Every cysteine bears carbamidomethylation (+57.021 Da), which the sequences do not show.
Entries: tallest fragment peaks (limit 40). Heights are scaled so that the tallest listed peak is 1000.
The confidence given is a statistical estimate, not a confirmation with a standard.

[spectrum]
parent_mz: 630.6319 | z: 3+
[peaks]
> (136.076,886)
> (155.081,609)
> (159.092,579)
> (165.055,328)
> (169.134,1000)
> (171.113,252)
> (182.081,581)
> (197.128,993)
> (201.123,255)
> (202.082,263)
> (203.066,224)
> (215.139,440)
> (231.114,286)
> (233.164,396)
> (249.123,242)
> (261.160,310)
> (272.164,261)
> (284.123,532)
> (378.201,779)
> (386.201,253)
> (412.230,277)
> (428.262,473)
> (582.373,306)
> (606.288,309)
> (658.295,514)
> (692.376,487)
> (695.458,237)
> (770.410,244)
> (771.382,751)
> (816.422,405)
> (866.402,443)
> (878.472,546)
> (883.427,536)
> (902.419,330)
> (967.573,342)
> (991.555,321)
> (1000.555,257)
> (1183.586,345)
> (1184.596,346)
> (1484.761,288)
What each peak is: b13++ (771.38), immonium W (159.09), b7-H2O (866.40), b9 isotope (1184.60), b9 (1183.59), b12 (1484.76), y2-H2O (202.08), a2 (201.12), y2-NH3 (203.07)
Call: LDKNEHFLWPGFGENS
Estimated confidence: about even
Other contenders: none

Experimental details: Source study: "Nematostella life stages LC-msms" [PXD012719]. Biological source: Nematostella vectensis. The digesting enzyme was trypsin. Data were collected on Q Exactive. Processing: isotope clusters collapsed and converted to charge 1; other peaks left as measured.